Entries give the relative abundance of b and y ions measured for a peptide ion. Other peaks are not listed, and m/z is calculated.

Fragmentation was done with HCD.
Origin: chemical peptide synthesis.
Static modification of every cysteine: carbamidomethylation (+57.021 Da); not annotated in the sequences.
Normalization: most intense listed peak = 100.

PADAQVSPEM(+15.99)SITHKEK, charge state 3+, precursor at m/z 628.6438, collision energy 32
(147.1128 : 22) (y1)
(169.0972 : 58) (b2)
(271.1583 : 3) (y4 2+)
(276.1554 : 23) (y2)
(284.1241 : 96) (b3)
(321.6821 : 4) (y5 2+)
(355.1612 : 50) (b4)
(378.2242 : 3) (y6 2+)
(404.2504 : 28) (y3)
(421.7402 : 6) (y7 2+)
(483.2198 : 99) (b5)
(495.2579 : 17) (y8 2+)
(541.3093 : 32) (y4)
(559.7792 : 5) (y9 2+)
(582.2882 : 60) (b6)
(608.3055 : 100) (y10 2+)
(642.3569 : 65) (y5)
(651.8215 : 71) (y11 2+)
(669.3203 : 42) (b7)
(701.3558 : 25) (y12 2+)
(755.4410 : 16) (y6)
(765.3851 : 11) (y13 2+)
(766.3730 : 2) (b8)
(800.9036 : 17) (y14 2+)
(842.4730 : 38) (y7)
(858.4171 : 34) (y15 2+)
(869.4092 : 4) (b16 2+)
(893.9356 : 28) (y16 2+)
(895.4156 : 14) (b9)
(989.5084 : 23) (y8)
(1118.5510 : 9) (y9)
(1129.4830 : 3) (b11)
(1215.6038 : 42) (y10)
(1302.6359 : 27) (y11)
(1401.7042 : 8) (y12)

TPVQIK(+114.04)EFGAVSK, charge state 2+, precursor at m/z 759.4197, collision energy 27
(147.1128 : 16) (y1)
(199.1077 : 34) (b2)
(234.1448 : 69) (y2)
(298.1761 : 40) (b3)
(333.2133 : 22) (y3)
(404.2504 : 11) (y4)
(426.2347 : 56) (b4)
(461.2718 : 32) (y5)
(539.3188 : 40) (b5)
(546.8060 : 8) (y9 2+)
(593.3168 : 10) (b10 2+)
(608.3402 : 30) (y6)
(610.8353 : 23) (y10 2+)
(642.8510 : 11) (b11 2+)
(660.3695 : 47) (y11 2+)
(686.3670 : 12) (b12 2+)
(708.8959 : 100) (y12 2+)
(737.3828 : 57) (y7)
(781.4567 : 15) (b6)
(910.4993 : 13) (b7)
(979.5207 : 95) (y8)
(1057.5676 : 15) (b8)
(1092.6047 : 80) (y9)
(1114.5891 : 4) (b9)
(1185.6262 : 20) (b10)
(1220.6633 : 75) (y10)
(1284.6947 : 28) (b11)
(1319.7318 : 32) (y11)
(1371.7267 : 5) (b12)

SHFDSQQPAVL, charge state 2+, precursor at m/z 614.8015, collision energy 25
(132.1019 : 5) (y1)
(225.0982 : 3) (b2)
(231.1703 : 24) (y2)
(351.6457 : 4) (b6 2+)
(372.1666 : 2) (b3)
(399.2602 : 40) (y4)
(415.6750 : 28) (b7 2+)
(464.2014 : 48) (b8 2+)
(487.1936 : 3) (b4)
(499.7200 : 69) (b9 2+)
(527.3188 : 2) (y5)
(549.2542 : 31) (b10 2+)
(574.2256 : 2) (b5)
(702.2842 : 12) (b6)
(830.3428 : 100) (b7)
(998.4326 : 61) (b9)
(1097.5011 : 8) (b10)

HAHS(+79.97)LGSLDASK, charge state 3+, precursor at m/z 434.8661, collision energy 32
(147.1128 : 83) (y1)
(173.5847 : 27) (b3 2+)
(209.1033 : 38) (b2)
(234.1448 : 60) (y2)
(257.0839 : 26) (b4 2+)
(305.1819 : 64) (y3)
(342.1367 : 13) (b6 2+)
(346.1622 : 16) (b3)
(420.2089 : 62) (y4)
(499.7082 : 11) (b9 2+)
(533.2930 : 35) (y5)
(620.3250 : 42) (y6)
(677.3464 : 100) (y7)
(790.4305 : 9) (y8)

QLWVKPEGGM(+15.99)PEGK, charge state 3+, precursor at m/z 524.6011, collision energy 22
(147.1128 : 1) (y1)
(204.1343 : 6) (y2)
(215.6185 : 2) (y4 2+)
(242.1499 : 14) (b2)
(346.1576 : 2) (y7 2+)
(428.2292 : 2) (b3)
(430.2296 : 14) (y4)
(459.2053 : 21) (y9 2+)
(523.2527 : 99) (y10 2+)
(572.7870 : 51) (y11 2+)
(665.8267 : 100) (y12 2+)
(691.3079 : 6) (y7)
(722.3687 : 6) (y13 2+)
(917.4033 : 12) (y9)